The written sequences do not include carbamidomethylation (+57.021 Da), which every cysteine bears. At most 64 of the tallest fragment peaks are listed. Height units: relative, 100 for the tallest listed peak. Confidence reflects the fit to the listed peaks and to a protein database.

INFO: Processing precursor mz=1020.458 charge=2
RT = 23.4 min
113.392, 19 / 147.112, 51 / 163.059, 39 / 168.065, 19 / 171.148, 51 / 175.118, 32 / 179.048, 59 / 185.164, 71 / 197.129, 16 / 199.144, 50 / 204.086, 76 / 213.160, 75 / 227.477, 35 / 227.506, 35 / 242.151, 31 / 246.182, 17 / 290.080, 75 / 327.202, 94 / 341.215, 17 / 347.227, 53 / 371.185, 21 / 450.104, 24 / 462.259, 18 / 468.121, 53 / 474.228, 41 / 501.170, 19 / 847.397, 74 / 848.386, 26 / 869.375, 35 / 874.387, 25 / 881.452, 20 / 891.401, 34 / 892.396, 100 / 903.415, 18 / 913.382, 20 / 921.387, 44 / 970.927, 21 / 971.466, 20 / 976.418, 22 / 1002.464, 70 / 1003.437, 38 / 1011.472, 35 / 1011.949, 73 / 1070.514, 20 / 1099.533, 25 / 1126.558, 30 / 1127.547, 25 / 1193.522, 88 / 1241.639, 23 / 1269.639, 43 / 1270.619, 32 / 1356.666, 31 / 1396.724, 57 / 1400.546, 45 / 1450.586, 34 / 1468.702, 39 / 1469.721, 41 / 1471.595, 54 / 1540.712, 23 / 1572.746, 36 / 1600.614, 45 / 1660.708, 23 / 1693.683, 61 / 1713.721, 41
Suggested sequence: VVQLEANCQEPCQDTVK with a sodium ion in place of a proton (+21.982 Da) (unlocalised) [90%]
Fragment annotation: 147.112 -> y(1), 171.148 -> a(2), 199.144 -> b(2), 246.182 -> y(2), 327.202 -> b(3), 341.215 -> int VQL, 347.227 -> y(3), 462.259 -> y(4), 847.397 -> y(7), 921.387 -> y(15)++, 970.927 -> y(16)++, 1011.472 -> prec-H2O++, 1011.949 -> prec-NH3++, 1193.522 -> b(10), 1400.546 -> y(11), 1450.586 -> b(12), 1471.595 -> y(12), 1600.614 -> y(13), 1693.683 -> b(14), 1713.721 -> y(14)

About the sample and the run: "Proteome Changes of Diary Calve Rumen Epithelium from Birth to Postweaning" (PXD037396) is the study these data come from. Organism of origin: Bos taurus. Recorded for this sample: strain: Holstein; material: rumen epithelium. enzyme=trypsin. The spectra come from Q Exactive HF, and fragmentation was by HCD.